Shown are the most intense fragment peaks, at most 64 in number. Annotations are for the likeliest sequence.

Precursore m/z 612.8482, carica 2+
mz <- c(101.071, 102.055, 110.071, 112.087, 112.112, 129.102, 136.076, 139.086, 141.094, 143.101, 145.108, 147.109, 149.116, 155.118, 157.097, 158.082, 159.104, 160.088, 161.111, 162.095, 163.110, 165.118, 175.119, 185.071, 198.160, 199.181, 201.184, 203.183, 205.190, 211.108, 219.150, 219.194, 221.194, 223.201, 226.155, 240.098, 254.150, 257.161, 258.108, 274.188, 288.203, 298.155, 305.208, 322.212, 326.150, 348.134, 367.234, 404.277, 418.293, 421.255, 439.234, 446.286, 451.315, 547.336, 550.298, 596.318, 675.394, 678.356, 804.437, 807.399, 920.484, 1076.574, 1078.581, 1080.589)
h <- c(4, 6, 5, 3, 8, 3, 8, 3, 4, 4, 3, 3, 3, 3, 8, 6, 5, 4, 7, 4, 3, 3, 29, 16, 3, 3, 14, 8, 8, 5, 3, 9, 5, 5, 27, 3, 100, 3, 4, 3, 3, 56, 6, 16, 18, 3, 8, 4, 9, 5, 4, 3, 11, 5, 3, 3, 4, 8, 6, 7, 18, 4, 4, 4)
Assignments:
175.119,y1 +R
274.188,y2 +V
421.255,y3 +F
550.298,y4 +E
678.356,y5 +Q
807.399,y6 +E
418.293,b1 +(+304.21)-L
547.336,b2 +E
675.394,b3 +Q
804.437,b4 +E
257.161,y2-NH3
101.071,immonium Q
102.055,immonium E
112.087,immonium R-NH3
Candidate: (+304.21)-LEQEFVR
P(correct): 0.90
Could also be: none
Mods: an iTRAQ 8-plex tag on the N-terminus; Chemical formula: C48[13C]7H89N14[15N]O16; Theoretical neutral mass: 1223.6817 Da; Error: +0.1 ppm; Bonds covered: 6 of 6; Precursor neutral mass: 1223.682 Da; Order not fixed by the main ion series: none

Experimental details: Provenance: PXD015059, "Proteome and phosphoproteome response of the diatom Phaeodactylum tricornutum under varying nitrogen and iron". The analysed material came from Phaeodactylum tricornutum. Recorded for this sample: material: cells. The proteins had been digested by trypsin. The experiment used LTQ Orbitrap Velos as its mass spectrometer.